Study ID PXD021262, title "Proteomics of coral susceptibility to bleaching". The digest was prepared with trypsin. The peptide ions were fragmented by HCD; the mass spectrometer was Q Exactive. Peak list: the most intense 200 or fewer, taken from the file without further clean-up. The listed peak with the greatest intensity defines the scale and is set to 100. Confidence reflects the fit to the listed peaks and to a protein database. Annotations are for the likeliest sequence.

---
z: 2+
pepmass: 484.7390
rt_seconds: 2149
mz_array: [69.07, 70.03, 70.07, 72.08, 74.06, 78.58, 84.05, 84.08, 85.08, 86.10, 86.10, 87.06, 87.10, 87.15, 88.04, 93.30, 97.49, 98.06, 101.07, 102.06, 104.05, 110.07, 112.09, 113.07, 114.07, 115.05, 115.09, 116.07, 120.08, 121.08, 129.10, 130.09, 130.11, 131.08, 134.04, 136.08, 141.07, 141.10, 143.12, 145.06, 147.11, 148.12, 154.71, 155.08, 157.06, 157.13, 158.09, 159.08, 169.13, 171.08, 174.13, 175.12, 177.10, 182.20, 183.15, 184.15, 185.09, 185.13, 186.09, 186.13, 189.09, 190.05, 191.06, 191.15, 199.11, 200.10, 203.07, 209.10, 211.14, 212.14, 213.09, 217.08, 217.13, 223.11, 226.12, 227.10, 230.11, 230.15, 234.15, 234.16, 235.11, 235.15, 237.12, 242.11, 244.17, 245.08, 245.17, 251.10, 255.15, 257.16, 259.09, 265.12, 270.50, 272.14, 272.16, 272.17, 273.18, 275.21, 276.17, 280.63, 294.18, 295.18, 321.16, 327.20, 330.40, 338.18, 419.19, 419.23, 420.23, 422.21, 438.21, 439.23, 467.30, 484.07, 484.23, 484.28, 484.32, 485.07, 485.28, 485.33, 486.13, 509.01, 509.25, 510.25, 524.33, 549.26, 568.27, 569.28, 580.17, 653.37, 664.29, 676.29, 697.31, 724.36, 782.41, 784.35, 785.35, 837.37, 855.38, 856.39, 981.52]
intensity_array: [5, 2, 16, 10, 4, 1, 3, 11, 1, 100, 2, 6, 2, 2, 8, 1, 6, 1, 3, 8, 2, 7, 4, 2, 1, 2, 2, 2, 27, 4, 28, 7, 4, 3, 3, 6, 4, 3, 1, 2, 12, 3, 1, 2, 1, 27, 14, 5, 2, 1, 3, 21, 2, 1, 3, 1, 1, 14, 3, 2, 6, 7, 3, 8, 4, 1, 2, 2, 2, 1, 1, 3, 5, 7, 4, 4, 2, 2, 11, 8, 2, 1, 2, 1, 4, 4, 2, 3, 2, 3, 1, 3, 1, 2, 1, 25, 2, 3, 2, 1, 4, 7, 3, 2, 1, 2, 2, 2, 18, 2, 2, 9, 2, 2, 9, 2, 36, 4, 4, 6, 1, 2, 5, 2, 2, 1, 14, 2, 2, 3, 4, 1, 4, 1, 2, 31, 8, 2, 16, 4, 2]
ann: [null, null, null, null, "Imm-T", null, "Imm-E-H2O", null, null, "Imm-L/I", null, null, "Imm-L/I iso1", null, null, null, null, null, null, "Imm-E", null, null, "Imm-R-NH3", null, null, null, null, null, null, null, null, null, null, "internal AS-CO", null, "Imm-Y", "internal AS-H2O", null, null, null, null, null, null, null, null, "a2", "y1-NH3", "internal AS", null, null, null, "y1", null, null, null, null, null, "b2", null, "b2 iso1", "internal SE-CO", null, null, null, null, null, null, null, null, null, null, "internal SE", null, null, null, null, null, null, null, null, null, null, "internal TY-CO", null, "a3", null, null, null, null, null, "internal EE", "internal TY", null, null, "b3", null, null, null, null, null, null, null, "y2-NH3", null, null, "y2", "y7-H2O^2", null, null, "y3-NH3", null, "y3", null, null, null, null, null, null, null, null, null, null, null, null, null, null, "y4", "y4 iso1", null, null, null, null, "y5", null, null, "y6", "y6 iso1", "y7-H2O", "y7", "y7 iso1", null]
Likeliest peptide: IASEETYR, probability 99%
Formula: C41H65N11O16
Theoretical neutral mass: 967.4611 Da
Mass error: +2.4 ppm
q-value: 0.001
Neutral mass: 967.463 Da
Peptide ends: one end was not made by the enzyme